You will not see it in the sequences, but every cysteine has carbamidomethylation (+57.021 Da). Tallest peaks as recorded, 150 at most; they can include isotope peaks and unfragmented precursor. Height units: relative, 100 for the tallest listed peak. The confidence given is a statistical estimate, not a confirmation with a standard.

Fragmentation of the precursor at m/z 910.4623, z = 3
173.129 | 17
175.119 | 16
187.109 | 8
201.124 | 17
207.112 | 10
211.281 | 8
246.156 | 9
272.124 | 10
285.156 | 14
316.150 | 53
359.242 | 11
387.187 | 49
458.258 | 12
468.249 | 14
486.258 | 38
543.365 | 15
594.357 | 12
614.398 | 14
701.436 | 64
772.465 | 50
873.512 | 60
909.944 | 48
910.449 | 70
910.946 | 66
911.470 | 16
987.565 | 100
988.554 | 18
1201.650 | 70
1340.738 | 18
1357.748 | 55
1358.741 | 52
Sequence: SLDAVVEDCVNAVGVDVNTASAALLAR
Estimated confidence: very high
Also possible: nothing close
Modified residues: only the fixed ones
Monoisotopic mass: 2728.3702 Da
Mass error: -1.9 ppm
Share of listed intensity explained: 75%
Backbone bonds with an ion: 15 of 26
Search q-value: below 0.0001
Residues the ladder does not order: S1-L2, V6-V13, G14-V15, D16-V17, A23-L24
Ion assignments: 173.13 -> a2 | 175.12 -> y1 | 201.12 -> b2 | 246.16 -> y2 | 272.12 -> int GVD | 285.16 -> int VNA | 316.15 -> b3 | 359.24 -> y3 | 387.19 -> b4 | 458.26 -> a5 | 468.25 -> b5-H2O | 486.26 -> b5 | 543.37 -> y5 | 614.40 -> y6 | 701.44 -> y7 | 772.47 -> y8 | 873.51 -> y9 | 987.57 -> y10 | 1201.65 -> y12 | 1340.74 -> y14-NH3 | 1357.75 -> y14 | 1358.74 -> y14 iso1

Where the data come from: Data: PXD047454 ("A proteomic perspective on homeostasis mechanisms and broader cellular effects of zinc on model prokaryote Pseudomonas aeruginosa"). organism=Pseudomonas aeruginosa PAO1. Proteomic study of how zinc availability affects Pseudomonas aeruginosa, comparing cultures grown in M9 minimal medium with or without 14.2 µM added Zn2+. Strain MPAO1 and a cntM knockout unable to make the zinc-complexing metabolite pseudopaline were used, with biological triplicates analysed by both DDA and DIA. Sample details: material: cells; medium: M9 minimal medium; time: 16 h (mid-log phase). The digestion used trypsin. For these measurements the instrument was Q Exactive.